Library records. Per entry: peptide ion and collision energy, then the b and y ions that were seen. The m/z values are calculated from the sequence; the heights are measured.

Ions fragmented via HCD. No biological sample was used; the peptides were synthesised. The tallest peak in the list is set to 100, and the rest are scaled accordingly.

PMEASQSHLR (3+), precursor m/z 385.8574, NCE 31
175.119 <60%> y1, 213.135 <24%> y3++, 229.101 <30%> b2, 256.651 <10%> y4++, 288.203 <47%> y2,
320.680 <5%> y5++, 358.143 <21%> b3, 364.196 <28%> y6++, 399.714 <31%> y7++, 425.262 <54%> y3,
429.180 <13%> b4, 464.236 <27%> y8++, 512.294 <100%> y4, 516.212 <6%> b5, 529.756 <30%> y9++,
640.353 <37%> y5, 727.385 <77%> y6, 798.422 <95%> y7, 927.464 <32%> y8

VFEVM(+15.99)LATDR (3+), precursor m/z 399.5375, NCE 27
175.119 <57%> y1, 247.144 <61%> b2, 376.187 <100%> b3, 462.231 <90%> y4, 475.255 <79%> b4,
575.315 <58%> y5

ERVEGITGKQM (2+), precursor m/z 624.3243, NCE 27
278.117 <25%> y2, 463.233 <9%> y4, 514.262 <10%> b4, 549.799 <70%> b10++, 559.803 <7%> y10++,
564.281 <9%> y5, 684.367 <24%> b6, 785.415 <25%> b7, 842.437 <26%> b8, 970.532 <100%> b9

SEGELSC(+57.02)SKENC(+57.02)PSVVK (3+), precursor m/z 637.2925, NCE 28
147.113 <4%> y1, 217.082 <33%> b2, 246.181 <5%> y2, 265.171 <1%> y5++, 274.103 <7%> b3,
345.186 <1%> y6++, 345.250 <1%> y3, 403.146 <6%> b4, 432.282 <1%> y4, 516.230 <1%> b5,
529.334 <6%> y5, 530.776 <1%> y9++, 574.292 <3%> y10++, 603.262 <1%> b6, 611.256 <1%> b11++,
654.308 <9%> y11++, 689.365 <2%> y6, 697.824 <35%> y12++, 754.366 <32%> y13++, 803.408 <3%> y7,
818.887 <8%> y14++, 847.398 <100%> y15++, 911.919 <2%> y16++, 932.451 <4%> y8, 1060.546 <1%> y9,
1147.578 <2%> y10, 1221.505 <1%> b11, 1307.608 <1%> y11, 1394.640 <1%> y12

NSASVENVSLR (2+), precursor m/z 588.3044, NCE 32
175.119 <17%> y1, 202.082 <80%> b2, 273.119 <38%> b3, 288.203 <7%> y2, 359.198 <1%> y6++,
360.151 <11%> b4, 375.235 <32%> y3, 408.732 <2%> y7++, 452.248 <1%> y8++, 459.220 <1%> b5,
474.303 <13%> y4, 487.767 <1%> y9++, 588.346 <48%> y5, 702.305 <1%> b7, 717.389 <85%> y6,
801.374 <1%> b8, 816.457 <43%> y7, 903.489 <100%> y8, 974.527 <48%> y9, 1061.559 <5%> y10

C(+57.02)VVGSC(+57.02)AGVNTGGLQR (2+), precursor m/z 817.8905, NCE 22
175.119 <15%> y1, 260.106 <53%> b2, 303.178 <16%> y2, 359.175 <49%> b3, 416.196 <9%> b4,
473.283 <14%> y4, 503.228 <13%> b5, 530.305 <22%> y5, 631.352 <17%> y6, 688.341 <100%> y14++,
734.296 <21%> b7, 745.395 <66%> y7, 791.317 <9%> b8, 844.464 <13%> y8, 890.386 <24%> b9,
901.485 <60%> y9, 972.522 <31%> y10, 1132.553 <43%> y11, 1219.585 <18%> y12, 1276.606 <94%> y13,
1375.675 <41%> y14

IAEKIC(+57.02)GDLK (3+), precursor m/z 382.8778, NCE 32
147.113 <66%> y1, 185.128 <10%> b2, 260.197 <100%> y2, 375.224 <5%> y3, 417.231 <17%> y7++,
432.245 <17%> y4, 442.266 <23%> b4, 481.752 <4%> y8++, 517.271 <9%> y9++, 592.276 <62%> y5,
705.360 <60%> y6, 833.455 <25%> y7, 887.429 <2%> b8, 962.498 <2%> y8

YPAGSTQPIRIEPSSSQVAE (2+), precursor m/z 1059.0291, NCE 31
148.060 <23%> y1, 219.098 <39%> y2, 261.123 <84%> b2, 318.166 <17%> y3, 332.160 <48%> b3,
389.182 <27%> b4, 446.225 <10%> y4, 476.214 <20%> b5, 533.257 <5%> y5, 577.262 <11%> b6,
620.289 <4%> y6, 657.346 <24%> b12++, 705.320 <51%> b7, 705.872 <4%> b13++, 706.873 <3%> y13++,
707.321 <2%> y7, 749.388 <11%> b14++, 770.902 <5%> y14++, 792.904 <13%> b15++, 804.373 <69%> y8,
836.420 <34%> b16++, 900.450 <95%> b17++, 915.457 <9%> b9, 928.971 <3%> y18++, 933.416 <7%> y9,
949.984 <44%> b18++, 977.497 <17%> y19++, 985.503 <18%> b19++, 1071.558 <16%> b10, 1184.642 <20%> b11,
1202.601 <17%> y11, 1313.685 <100%> b12, 1315.685 <23%> y12, 1412.738 <71%> y13, 1497.770 <6%> b14,
1540.797 <15%> y14, 1584.802 <6%> b15, 1641.844 <7%> y15, 1671.834 <5%> b16, 1728.876 <3%> y16,
1785.898 <9%> y17, 1799.892 <5%> b17, 1856.935 <7%> y18

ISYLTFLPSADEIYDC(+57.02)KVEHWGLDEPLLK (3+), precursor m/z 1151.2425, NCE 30
201.123 <2%> b2, 260.197 <6%> y2, 364.187 <18%> b3, 470.334 <29%> y4, 477.271 <2%> b4,
599.376 <21%> y5, 714.403 <2%> y6, 725.387 <10%> b6, 838.471 <3%> b7, 862.445 <4%> y14++,
884.509 <14%> y8, 1058.033 <3%> y17++, 1058.519 <3%> b18++, 1070.588 <13%> y9, 1122.554 <9%> y18++,
1123.040 <8%> b19++, 1180.067 <3%> y19++, 1207.647 <8%> y10, 1215.586 <3%> y20++, 1259.102 <6%> y21++,
1307.628 <100%> y22++, 1336.690 <6%> y11, 1364.170 <14%> y23++, 1435.758 <3%> y12, 1437.705 <7%> y24++,
1488.228 <7%> y25++, 1723.884 <2%> y14

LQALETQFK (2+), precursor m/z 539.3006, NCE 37
147.113 <16%> y1, 242.150 <84%> b2, 294.181 <44%> y2, 313.187 <26%> b3, 422.240 <17%> y3,
523.287 <56%> y4, 652.330 <39%> y5, 765.414 <33%> y6, 836.451 <100%> y7, 964.510 <4%> y8

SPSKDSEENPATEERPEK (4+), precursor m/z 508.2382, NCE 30
147.113 <11%> y1, 185.092 <10%> b2, 187.108 <6%> y3++, 329.680 <7%> y5++, 352.849 <38%> y9+++,
366.164 <5%> b7++, 373.208 <7%> y3, 430.685 <6%> b8++, 444.725 <12%> y7++, 480.243 <16%> y8++,
487.707 <11%> b9++, 528.770 <100%> y9++, 536.233 <7%> b10++, 585.791 <18%> y10++, 615.954 <31%> y16+++,
648.304 <7%> y17+++, 650.312 <12%> y11++, 658.352 <8%> y5, 731.321 <8%> b7, 787.394 <10%> y6,
860.363 <11%> b8, 888.442 <20%> y7, 959.479 <9%> y8, 974.406 <7%> b9